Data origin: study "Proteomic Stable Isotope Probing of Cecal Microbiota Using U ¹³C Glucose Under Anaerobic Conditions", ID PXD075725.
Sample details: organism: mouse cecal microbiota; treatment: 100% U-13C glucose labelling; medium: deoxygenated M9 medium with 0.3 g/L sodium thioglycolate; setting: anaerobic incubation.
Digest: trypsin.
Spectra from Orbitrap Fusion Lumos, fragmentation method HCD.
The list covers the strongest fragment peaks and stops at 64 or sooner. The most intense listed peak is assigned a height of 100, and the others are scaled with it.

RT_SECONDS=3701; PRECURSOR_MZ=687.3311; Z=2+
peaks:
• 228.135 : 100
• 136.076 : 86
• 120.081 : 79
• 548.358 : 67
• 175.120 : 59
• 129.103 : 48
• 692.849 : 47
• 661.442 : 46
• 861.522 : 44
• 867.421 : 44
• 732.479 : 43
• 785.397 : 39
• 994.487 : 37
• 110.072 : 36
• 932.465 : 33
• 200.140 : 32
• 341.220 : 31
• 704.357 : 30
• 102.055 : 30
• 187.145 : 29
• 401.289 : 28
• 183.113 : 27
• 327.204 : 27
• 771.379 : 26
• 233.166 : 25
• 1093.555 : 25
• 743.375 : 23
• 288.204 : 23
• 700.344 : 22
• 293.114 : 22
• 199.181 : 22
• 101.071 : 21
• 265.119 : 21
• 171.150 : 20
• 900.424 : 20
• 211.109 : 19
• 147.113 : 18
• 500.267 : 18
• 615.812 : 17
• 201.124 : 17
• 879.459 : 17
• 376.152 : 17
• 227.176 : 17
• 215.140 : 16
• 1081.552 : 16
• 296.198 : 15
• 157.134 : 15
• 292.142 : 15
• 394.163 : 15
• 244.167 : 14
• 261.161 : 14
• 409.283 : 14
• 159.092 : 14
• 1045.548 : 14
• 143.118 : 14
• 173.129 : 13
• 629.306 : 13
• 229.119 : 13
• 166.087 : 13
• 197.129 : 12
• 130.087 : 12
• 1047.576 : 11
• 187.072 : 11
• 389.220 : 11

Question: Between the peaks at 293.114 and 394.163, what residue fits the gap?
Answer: Between the peaks lies a gap of 101.049, matching threonine (T), for which the residue mass is 101.048.

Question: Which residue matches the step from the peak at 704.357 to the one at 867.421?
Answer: Gap of 163.064 observed, consistent with residue mass 163.063 for tyrosine (Y).

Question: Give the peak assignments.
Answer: 175.120 y1 +R, 500.267 y4 +PMP, 704.357 y6 +GF, 867.421 y7 +Y, 1081.552 y9 +TI, 293.114 b2 +YE, 394.163 b3 +T, 376.152 b3-H2O, 265.119 a2, 102.055 Imm-E, 120.081 Imm-F, 136.076 Imm-Y

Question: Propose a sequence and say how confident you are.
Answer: YETIYGFPMPR
ID confidence: secure, 99%
Probable co-eluting peptide: SGVTHFAAENGEEALFIIR, 3+, precursor 687.68. Ions: 288.204 y2, 401.289 y3, 548.358 y4, 629.306 b6, 661.442 y5, 700.344 b7, 732.479 y6, 771.379 b8, 861.522 y7, 900.424 b9